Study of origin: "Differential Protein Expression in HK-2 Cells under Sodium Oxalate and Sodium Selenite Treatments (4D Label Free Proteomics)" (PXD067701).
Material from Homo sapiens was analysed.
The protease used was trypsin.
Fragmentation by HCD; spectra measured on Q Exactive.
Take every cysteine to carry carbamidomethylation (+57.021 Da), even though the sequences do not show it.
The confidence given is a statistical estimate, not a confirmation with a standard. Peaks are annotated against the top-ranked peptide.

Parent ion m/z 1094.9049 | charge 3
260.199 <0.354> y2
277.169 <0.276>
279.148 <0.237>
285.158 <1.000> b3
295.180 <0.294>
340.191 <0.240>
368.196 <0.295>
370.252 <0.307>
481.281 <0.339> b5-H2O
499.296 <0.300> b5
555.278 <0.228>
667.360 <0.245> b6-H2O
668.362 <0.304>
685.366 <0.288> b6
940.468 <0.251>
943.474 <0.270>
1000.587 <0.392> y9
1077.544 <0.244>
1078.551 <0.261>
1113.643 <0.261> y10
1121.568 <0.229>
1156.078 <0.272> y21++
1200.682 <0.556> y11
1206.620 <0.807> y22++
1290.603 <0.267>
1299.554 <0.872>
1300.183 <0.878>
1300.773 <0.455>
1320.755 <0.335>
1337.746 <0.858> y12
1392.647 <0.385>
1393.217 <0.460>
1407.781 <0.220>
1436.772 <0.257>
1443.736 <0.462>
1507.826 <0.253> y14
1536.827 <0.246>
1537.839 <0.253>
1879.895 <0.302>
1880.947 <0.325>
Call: IGNLTWWTTDEDLTEAVHSLGVNDILEIK 90%
Modifications: none
Molecular formula: C147H228N36O49
Precursor error: +14.4 ppm
Share of listed intensity explained: 39%
Backbone bonds with an ion: 11 of 28
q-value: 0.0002
Taxon: Homo sapiens
Specificity: one end was not made by the enzyme
Order taken from the database: I1-N3, L4-T5, T9-E15, A16-V17, G21-E27, I28-K29